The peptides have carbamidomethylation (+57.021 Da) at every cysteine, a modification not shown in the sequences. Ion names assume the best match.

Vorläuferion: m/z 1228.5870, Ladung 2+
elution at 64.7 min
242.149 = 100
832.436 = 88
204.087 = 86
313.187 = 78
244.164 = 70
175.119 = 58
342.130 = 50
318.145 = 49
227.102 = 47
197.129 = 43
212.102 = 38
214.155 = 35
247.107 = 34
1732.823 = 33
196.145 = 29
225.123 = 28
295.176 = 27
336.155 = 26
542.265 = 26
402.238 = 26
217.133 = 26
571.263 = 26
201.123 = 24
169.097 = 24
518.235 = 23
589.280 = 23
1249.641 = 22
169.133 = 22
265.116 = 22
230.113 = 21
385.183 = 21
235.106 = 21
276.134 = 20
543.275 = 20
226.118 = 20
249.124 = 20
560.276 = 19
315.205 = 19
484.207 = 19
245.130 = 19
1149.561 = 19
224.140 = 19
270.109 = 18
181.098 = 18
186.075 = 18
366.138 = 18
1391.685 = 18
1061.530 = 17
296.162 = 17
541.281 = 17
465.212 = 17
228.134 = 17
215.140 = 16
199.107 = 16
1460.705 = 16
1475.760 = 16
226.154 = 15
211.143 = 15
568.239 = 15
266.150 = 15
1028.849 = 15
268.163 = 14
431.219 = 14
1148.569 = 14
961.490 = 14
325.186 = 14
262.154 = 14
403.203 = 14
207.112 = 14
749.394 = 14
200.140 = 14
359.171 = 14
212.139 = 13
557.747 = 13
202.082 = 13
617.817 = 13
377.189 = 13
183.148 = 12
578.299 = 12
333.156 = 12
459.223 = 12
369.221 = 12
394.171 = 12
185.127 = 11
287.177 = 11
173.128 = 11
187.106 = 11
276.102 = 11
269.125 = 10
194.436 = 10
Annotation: y2 = 244.164 | y3 = 315.205 | y4 = 402.238 | y7 = 832.436 | y10 = 1061.530 | y11 = 1148.569 | y12 = 1249.641 | y14 = 1391.685 | y17 = 1732.823 | b2 = 242.149 | b3 = 313.187 | y2-H2O = 226.154 | b2-H2O = 224.140 | b2-NH3 = 225.123 | b3-H2O = 295.176 | b3-NH3 = 296.162 | b4-NH3 = 459.223 | b5-NH3 = 560.276 | a2 = 214.155 | internal-TGA-H2O = 212.102 | internal-GAP = 226.118 | internal-TGA = 230.113 | internal-AYT-H2O = 318.145 | internal-AYT = 336.155 | internal-PED = 342.130 | internal-PFWS = 518.235 | internal-PFWSA = 589.280
Proposed peptide: QLAYTFPEDAATSTGAPFWSAPK
Certainty: very strong, 99%
Modified residues: none | Error: -4.1 ppm | Matched intensity: 43% | Cleavages seen: 11 of 22 | Measured neutral mass: 2455.159 Da

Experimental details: Cleavage enzyme: trypsin. The fragments were produced by HCD.